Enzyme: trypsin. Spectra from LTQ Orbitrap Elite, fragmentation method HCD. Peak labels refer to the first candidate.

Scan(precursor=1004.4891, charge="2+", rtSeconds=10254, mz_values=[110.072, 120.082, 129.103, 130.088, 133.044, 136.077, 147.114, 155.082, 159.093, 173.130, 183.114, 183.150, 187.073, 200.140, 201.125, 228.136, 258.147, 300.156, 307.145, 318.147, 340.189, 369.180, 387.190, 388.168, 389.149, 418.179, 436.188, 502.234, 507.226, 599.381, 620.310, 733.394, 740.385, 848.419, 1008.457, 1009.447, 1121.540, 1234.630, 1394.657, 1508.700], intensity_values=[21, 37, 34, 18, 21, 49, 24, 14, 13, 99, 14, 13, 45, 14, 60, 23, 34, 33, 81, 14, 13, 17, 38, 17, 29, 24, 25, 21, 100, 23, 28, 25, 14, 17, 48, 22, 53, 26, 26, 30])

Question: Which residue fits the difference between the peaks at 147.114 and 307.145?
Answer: The gap equals 160.031 and corresponds to cysteine (C) with carbamidomethylation, which has a residue mass of 160.031.

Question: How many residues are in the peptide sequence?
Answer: It has 17 residues.

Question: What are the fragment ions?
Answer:
m/z 147.114: y1 +K
m/z 307.145: y2 +C(+57.02)
m/z 436.188: y3 +E
m/z 507.226: y4 +A
m/z 620.310: y5 +I
m/z 733.394: y6 +L
m/z 848.419: y7 +D
m/z 1008.457: y8 +C(+57.02)
m/z 1121.540: y9 +L
m/z 1234.630: y10 +I
m/z 1394.657: y11 +C(+57.02)
m/z 1508.700: y12 +N
m/z 201.125: b2 +SI
m/z 258.147: b3 +G
m/z 387.190: b4 +E
m/z 129.103: y1-H2O
m/z 130.088: y1-NH3
m/z 418.179: y3-H2O
m/z 183.114: b2-H2O
m/z 369.180: b4-H2O
m/z 173.130: a2
m/z 187.073: internal GE
m/z 200.140: internal LN-CO
m/z 228.136: internal LN
m/z 300.156: internal IGE
m/z 388.168: internal LNC(+57.02)
m/z 389.149: internal LC(+57.02)D
m/z 502.234: internal ILC(+57.02)D
m/z 133.044: Imm-C(cam)

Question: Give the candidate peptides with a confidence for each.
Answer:
1. SIGELNC(+57.02)ILC(+57.02)DLIAEC(+57.02)K, 99%